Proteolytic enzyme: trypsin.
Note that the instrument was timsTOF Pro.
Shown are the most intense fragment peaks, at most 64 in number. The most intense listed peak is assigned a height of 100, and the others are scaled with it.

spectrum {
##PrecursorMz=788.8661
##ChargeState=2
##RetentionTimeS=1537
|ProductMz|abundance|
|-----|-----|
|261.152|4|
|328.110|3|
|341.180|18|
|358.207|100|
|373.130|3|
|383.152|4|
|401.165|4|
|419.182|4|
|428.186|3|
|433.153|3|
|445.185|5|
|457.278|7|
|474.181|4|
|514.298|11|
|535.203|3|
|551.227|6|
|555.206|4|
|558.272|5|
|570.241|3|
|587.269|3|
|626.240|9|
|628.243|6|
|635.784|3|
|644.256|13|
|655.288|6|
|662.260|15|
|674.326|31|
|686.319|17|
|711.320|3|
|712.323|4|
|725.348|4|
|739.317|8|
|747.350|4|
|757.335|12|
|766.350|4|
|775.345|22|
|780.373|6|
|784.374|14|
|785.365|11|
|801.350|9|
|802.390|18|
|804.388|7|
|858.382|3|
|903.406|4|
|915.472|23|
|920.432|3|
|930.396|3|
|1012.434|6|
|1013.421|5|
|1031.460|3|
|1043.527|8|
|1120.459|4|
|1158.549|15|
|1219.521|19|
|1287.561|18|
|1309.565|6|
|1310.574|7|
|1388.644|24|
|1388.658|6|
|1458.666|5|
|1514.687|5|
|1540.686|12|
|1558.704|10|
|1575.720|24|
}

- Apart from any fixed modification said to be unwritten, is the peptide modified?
  Yes; carbamidomethylation on C9.

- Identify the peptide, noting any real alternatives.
  TSTEDQLQC[Carbamidomethyl]GVPNK 99%

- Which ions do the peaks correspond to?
  y2 = 261.152; y3 = 358.207; y4 = 457.278; y5 = 514.298; y6 = 674.326; y7 = 802.390; y8 = 915.472; y9 = 1043.527; y10 = 1158.549; y12 = 1388.644; b4 = 419.182; b6 = 662.260; b7 = 775.345; b8 = 903.406; b10 = 1120.459; b11 = 1219.521; y3-NH3 = 341.180; y7-NH3 = 785.365; y11-NH3++ = 635.784; y12-NH3++ = 686.319; y13-NH3 = 1458.666; b4-H2O = 401.165; b6-H2O = 644.256; b7-H2O = 757.335; a7 = 747.350; int. STED = 433.153; int. QC[Carbamidomethyl]GV = 445.185; int. TEDQ = 474.181

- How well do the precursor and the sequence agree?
  Theoretical m/z 788.8672; mass error -1.4 ppm.

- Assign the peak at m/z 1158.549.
  Ion y10 is the peak at m/z 1158.549: the last 10 residues (DQLQCGVPNK), charge 1+.

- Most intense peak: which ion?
  m/z 358.207 corresponds to y3, i.e. the last 3 residues (PNK), charge 1+.